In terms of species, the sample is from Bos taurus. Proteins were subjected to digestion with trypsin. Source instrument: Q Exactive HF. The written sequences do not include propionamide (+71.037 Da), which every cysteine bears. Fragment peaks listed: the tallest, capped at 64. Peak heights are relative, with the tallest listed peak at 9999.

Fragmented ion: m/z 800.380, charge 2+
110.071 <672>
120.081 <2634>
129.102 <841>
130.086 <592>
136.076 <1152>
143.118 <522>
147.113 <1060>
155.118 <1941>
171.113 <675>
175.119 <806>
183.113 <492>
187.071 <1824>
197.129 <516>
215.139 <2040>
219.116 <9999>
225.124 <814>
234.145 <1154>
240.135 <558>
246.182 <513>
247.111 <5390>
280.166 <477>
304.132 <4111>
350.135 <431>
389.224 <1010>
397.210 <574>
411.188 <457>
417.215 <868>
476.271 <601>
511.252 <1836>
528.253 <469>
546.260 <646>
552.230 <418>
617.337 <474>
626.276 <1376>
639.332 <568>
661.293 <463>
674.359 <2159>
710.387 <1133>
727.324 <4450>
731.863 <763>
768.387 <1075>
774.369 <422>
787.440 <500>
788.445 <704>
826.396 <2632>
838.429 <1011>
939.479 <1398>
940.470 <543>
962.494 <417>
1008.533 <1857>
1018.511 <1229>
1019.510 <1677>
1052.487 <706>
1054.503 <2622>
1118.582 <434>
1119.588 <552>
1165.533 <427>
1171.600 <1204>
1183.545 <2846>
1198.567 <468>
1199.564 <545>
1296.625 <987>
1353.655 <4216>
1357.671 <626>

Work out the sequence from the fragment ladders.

The uncharged mass of the precursor at m/z 800.380 (2+) is 1598.745 Da.

Reading the y ions from the C-terminus, with water plus a proton (19.018) as the start:
y1 147.113: +128.095 = K
y2 234.145: +87.032 = S
y3 397.210: +163.065 = Y
y4 511.252: +114.042 = N
y5 626.276: +115.024 = D
y6 727.324: +101.048 = T
y7 826.396: +99.072 = V
y8 939.479: +113.083 = L/I
y9 1054.503: +115.024 = D
y10 1183.545: +129.042 = E
y11 1296.625: +113.080 = L/I
y12 1353.655: +57.030 = G
The gap from the last y ion to the whole peptide (MH+) is 246.10, which corresponds to a gap (could be M(+15.99) + V, in either order)

With a proton (1.007) as the starting point, the b ladder from the N-terminus reads:
b2 247.111: +246.104 = a gap (could be M(+15.99) + V, in either order)
b3 304.132: +57.021 = G
b4 417.215: +113.083 = L/I
b5 546.260: +129.045 = E
b6 661.293: +115.033 = D
b7 774.369: +113.076 = L/I

Together the steps give (246.104 Da)GLEDLVTDNYSK, with each open stretch written as its mass. I and L are not distinguished.

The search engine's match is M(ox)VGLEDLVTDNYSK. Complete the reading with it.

Gap 246.104 -> M(ox)V (246.104)
The whole peptide comes to 1598.750 Da, against 1598.745 measured.

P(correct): 0.99
What each peak is:
  147.11 y1
  234.15 y2
  397.21 y3
  511.25 y4
  626.28 y5
  727.32 y6
  826.40 y7
  939.48 y8
  1054.50 y9
  1183.55 y10
  1296.63 y11
  1353.66 y12
  247.11 b2
  304.13 b3
  417.22 b4
  546.26 b5
  661.29 b6
  774.37 b7
  129.10 y1-H2O
  130.09 y1-NH3
  1165.53 y10-H2O
  183.11 b2-CH4SO
  240.14 b3-CH4SO
  528.25 b5-H2O
  219.12 a2
  389.22 a4
  768.39 precursor-CH4SO++
  143.12 int. GL-CO
  171.11 int. GL
  136.08 imm. Y
Looks chimeric with: ELGEYGLQAYTEVK, charge 2, m/z 800.40; its peaks: y2 246.18, y4 476.27, y5 639.33, y7 838.43, y9 1008.53, y10 1171.60, y12 1357.67